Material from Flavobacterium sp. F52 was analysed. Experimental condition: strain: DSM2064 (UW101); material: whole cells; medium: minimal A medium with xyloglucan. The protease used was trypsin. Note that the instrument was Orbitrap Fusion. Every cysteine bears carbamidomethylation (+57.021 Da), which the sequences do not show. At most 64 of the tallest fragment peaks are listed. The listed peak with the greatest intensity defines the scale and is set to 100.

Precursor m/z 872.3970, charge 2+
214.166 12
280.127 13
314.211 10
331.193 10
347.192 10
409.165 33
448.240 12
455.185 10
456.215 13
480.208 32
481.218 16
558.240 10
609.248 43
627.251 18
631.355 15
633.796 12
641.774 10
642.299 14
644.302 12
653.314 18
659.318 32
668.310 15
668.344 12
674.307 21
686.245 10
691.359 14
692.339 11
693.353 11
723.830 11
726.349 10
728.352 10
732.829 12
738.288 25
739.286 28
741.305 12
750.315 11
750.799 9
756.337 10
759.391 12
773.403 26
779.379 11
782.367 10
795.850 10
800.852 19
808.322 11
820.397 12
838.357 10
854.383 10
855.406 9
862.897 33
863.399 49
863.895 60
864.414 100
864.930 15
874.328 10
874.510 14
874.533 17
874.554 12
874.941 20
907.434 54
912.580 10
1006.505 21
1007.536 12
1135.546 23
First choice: [Gln->pyro-Glu]-QPAEAEEVSEDKTAEK (firm)
Modified residues: cyclisation to pyroglutamate on the N-terminus | Theoretical neutral mass: 1742.7847 Da | Error: -3.0 ppm | Bond coverage: 10 of 15 | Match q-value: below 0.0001
What each peak is: 347.192 y3, 448.240 y4, 691.359 y6, 820.397 y7, 907.434 y8, 1006.505 y9, 1135.546 y10, 668.310 y12^2, 732.829 y13^2, 280.127 b3, 409.165 b4, 480.208 b5, 609.248 b6, 738.288 b7, 659.318 y12-H2O^2, 723.830 y13-H2O^2, 863.399 p-H2O^2, 863.895 p-NH3^2